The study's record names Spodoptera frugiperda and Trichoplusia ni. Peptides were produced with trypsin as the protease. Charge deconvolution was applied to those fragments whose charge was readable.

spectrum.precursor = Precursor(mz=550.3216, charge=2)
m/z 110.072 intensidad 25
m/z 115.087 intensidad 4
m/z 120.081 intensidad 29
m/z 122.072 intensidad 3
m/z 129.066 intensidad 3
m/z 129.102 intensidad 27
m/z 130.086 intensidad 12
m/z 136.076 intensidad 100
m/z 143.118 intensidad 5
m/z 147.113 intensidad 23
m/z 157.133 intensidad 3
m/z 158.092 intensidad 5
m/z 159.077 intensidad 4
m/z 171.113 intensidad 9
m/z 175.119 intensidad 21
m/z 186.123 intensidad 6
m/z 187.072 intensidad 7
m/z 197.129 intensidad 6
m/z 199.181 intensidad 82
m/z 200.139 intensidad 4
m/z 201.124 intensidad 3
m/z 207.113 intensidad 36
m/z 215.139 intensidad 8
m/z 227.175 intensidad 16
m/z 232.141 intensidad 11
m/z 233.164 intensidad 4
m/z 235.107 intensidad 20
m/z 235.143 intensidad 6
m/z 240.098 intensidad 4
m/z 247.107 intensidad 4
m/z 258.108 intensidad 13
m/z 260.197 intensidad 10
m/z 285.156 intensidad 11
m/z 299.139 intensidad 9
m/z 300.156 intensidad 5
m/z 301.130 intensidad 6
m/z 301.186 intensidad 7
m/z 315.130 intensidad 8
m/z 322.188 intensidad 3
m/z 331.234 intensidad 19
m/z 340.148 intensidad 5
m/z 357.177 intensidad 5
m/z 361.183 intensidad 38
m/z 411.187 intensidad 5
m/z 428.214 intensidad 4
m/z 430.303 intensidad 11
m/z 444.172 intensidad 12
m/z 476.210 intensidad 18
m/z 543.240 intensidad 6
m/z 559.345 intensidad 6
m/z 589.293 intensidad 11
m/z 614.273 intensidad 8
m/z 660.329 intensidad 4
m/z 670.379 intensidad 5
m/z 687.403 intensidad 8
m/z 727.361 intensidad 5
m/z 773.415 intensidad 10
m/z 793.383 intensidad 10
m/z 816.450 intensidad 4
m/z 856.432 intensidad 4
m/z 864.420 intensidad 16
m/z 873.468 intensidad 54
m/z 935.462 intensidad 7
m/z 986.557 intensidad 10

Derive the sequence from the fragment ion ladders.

The precursor has m/z 550.3216 and charge 2+, which gives a neutral mass of 1098.629 Da.

Take water plus a proton (19.018) as the start and read the y series from the C-terminus:
y1 147.113: +128.095 = K
y2 260.197: +113.084 = L/I
y3 331.234: +71.037 = A
y4 430.303: +99.069 = V
y5 559.345: +129.042 = E
y6 687.403: +128.058 = Q
y7 816.450: +129.047 = E
y8 873.468: +57.018 = G
y9 986.557: +113.089 = L/I
MH+ exceeds the last y ion by 113.08, corresponding to L/I

The peptide LLGEQEVALK is the match, with a theoretical mass of 1098.628 Da. Caveat: nothing in these steps tells L from I.

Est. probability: 99%
Fragment annotation:
mz,ion
129.10,y1-H2O
130.09,y1-NH3
147.11,y1
199.18,a2
227.18,b2
260.20,y2
300.16,internal LGE
315.13,internal GEQ
331.23,y3
357.18,internal QEV
428.21,internal LGEQ
430.30,y4
444.17,internal GEQE
559.35,y5
670.38,y6-NH3
687.40,y6
816.45,y7
873.47,y8
986.56,y9